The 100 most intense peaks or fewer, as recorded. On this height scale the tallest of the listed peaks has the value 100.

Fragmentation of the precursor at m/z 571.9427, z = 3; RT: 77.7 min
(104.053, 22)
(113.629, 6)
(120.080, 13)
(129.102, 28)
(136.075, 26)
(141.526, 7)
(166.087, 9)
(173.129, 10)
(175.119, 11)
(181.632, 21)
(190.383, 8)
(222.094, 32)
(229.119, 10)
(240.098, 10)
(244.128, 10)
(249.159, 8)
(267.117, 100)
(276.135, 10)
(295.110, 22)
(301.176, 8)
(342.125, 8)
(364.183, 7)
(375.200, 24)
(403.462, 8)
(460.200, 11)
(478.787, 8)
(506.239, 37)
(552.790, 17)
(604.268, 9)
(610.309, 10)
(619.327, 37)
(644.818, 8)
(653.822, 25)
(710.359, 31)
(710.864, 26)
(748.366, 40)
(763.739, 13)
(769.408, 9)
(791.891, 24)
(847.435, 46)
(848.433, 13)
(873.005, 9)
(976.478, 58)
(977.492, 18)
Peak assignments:
104.053 → immonium M
136.075 → immonium Y
175.119 → y1
229.119 → internal-EV
244.128 → internal-DK
267.117 → a2
295.110 → b2
375.200 → y3
460.200 → internal-SDKE
506.239 → y4
552.790 → y9++
610.309 → y10++
619.327 → y5
644.818 → y11-H2O++
653.822 → y11++
710.359 → y12++
710.864 → y12++ 13C
748.366 → y6
791.891 → y13++
847.435 → y7
848.433 → y7 13C
976.478 → y8
Top hit: MYLSDKEVELMAER
Assignment confidence: 99%
PTMs: none; Monoisotopic mass: 1712.8113 Da; Precursor error: -3.0 ppm; Share of listed intensity explained: 70%; Backbone bonds with an ion: 12 of 13; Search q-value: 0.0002; Termini: one end was not made by the enzyme; Stretches of unproven order: A12-E13

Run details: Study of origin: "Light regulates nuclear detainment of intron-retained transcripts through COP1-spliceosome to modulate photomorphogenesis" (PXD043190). Organism(s): Arabidopsis thaliana. Conditions of this sample: genotype: DCS2 overexpression (YFP tag); treatment: immunoprecipitation bait DCS2 (YFP tag). Protease used: trypsin. The spectra come from Orbitrap Fusion, and fragmentation was by HCD.